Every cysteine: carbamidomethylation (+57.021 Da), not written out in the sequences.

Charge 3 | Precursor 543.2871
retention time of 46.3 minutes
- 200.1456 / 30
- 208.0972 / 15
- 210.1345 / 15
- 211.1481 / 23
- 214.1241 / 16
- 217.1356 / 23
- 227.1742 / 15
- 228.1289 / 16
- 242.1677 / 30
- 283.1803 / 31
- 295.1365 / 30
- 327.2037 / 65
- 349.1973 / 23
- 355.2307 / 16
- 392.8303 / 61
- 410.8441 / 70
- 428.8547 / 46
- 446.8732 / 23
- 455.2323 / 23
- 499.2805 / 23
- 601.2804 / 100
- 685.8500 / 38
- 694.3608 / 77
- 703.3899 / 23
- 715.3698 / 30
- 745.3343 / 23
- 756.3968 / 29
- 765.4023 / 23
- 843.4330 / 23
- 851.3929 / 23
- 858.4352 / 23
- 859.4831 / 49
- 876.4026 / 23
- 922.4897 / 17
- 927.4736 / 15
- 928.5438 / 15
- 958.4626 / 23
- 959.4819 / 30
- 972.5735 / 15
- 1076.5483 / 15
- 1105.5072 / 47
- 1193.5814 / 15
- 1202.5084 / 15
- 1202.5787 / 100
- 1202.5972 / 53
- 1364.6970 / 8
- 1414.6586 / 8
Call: VVQVPFDSSGLHTNK
Confidence in the match: 0.99
Alternative assignments: n/a
Modified residues: none
Matched intensity: 24%
Bond coverage: 8 of 14
Order taken from the database: G10-K15
Annotation: 327.2037 is b3; 715.3698 is y13^2; 756.3968 is y7; 843.4330 is y8; 958.4626 is y9; 959.4819 is b9; 1105.5072 is y10; 1202.5787 is y11

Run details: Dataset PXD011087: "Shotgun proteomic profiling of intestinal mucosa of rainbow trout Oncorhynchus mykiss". In terms of species, the sample is from Oncorhynchus mykiss. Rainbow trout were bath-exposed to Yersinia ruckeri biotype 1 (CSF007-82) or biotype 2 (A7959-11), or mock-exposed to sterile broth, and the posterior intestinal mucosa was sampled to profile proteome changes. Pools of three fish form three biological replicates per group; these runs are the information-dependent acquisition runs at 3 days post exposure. Recorded for this sample: material: posterior intestinal mucosa; treatment: mock exposure (sterile tryptic soya broth); time: 3 days post exposure; extract: FASP tryptic digest. The sample was digested using trypsin. Tandem mass spectra were obtained on TripleTOF 5600.